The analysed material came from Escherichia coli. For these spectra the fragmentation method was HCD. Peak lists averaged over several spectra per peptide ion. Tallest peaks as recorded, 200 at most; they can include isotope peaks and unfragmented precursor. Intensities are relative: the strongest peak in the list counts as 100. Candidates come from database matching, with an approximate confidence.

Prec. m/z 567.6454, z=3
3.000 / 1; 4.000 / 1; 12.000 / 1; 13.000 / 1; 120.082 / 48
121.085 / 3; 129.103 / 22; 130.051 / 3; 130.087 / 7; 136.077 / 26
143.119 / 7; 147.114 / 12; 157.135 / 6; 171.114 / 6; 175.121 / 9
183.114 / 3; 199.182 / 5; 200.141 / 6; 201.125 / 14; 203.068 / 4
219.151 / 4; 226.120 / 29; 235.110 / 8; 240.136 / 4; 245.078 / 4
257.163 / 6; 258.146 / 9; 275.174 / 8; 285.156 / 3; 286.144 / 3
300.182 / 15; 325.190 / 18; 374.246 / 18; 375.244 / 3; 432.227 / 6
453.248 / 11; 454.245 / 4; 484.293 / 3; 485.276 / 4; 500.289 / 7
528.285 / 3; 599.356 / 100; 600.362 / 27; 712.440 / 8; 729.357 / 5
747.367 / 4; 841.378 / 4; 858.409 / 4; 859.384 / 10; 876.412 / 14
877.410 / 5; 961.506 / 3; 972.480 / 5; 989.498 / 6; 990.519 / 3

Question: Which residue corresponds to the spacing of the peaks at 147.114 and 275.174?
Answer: Measured gap 128.060 versus residue mass 128.059: a match to glutamine (Q).

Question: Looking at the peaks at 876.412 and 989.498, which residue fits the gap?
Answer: The gap amounts to 113.086; the matching residue is leucine or isoleucine (L/I) at residue mass 113.084.

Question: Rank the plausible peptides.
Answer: FGLNLSDELIPQVQK (99%)

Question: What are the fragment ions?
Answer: 599.36 y5, 120.08 imm(F), 226.12 PQ internal, 600.36 y5 iso1, 129.10 y1-H2O, 325.19 PQV internal, 374.25 y3, 300.18 y5²⁺, 201.13 LS internal, 876.41 b8, 147.11 y1, 453.25 PQVQ internal, 859.38 b8-NH3, 258.15 y2-NH3, 275.17 y2, 712.44 y6, 143.12 GL-CO internal, 130.09 y1-NH3, 432.23 b4, 989.50 b9, 257.16 y2-H2O, 171.11 GL internal, 877.41 b8 iso1, 972.48 b9-NH3, 729.36 b7-H2O, 747.37 b7, 858.41 b8-H2O, 245.08 DE internal, 203.07 SD internal, 454.25 PQVQ internal iso1, 485.28 y4-NH3, 183.11 LS-H2O internal, 121.09 imm(F) iso1, 285.16 GLN internal, 528.29 b5-NH3, 961.51 a9, 375.24 y3 iso1, 484.29 y4-H2O

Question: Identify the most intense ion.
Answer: That's y5 at m/z 599.356, in other words the last 5 residues (PQVQK), charge 1+.

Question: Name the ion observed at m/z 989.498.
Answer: The signal at m/z 989.498 is annotated b9: the first 9 residues (FGLNLSDEL), charge 1+.

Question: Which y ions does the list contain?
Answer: y1, y2, y3, y5 and y6.